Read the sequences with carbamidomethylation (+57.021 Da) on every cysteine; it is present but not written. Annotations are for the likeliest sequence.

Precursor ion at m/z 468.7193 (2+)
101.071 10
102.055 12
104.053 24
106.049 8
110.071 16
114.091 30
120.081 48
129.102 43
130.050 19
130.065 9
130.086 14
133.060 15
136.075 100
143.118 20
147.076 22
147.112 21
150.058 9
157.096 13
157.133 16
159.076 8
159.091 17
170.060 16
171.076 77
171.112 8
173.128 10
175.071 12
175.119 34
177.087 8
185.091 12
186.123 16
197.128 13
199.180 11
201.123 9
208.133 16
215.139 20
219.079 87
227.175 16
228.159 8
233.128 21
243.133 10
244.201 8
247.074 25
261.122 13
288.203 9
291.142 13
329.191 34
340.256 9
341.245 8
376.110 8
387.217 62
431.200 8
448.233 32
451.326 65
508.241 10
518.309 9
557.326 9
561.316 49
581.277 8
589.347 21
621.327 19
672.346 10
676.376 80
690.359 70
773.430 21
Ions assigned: a2 = 219.079; y5 = 690.359; y4 = 561.316; y1 = 175.119; y3 = 448.233; b2 = 247.074; imm(M) = 104.053; imm(E) = 102.055; y5-H2O = 672.346; y2 = 288.203
Possible identities:
#1 DMEICIR, probability 99%
Modifications: only the fixed ones; Theoretical neutral mass: 935.4205 Da; Precursor mass error: +3.8 ppm; Backbone bonds with an ion: 5 of 6; Measured neutral mass: 935.424 Da; Order not shown by the fragments: D1-M2

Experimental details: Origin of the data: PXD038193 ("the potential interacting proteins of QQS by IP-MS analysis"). The specimen is from Arabidopsis thaliana. Proteins were subjected to digestion with trypsin. Fragmentation by HCD; spectra measured on LTQ.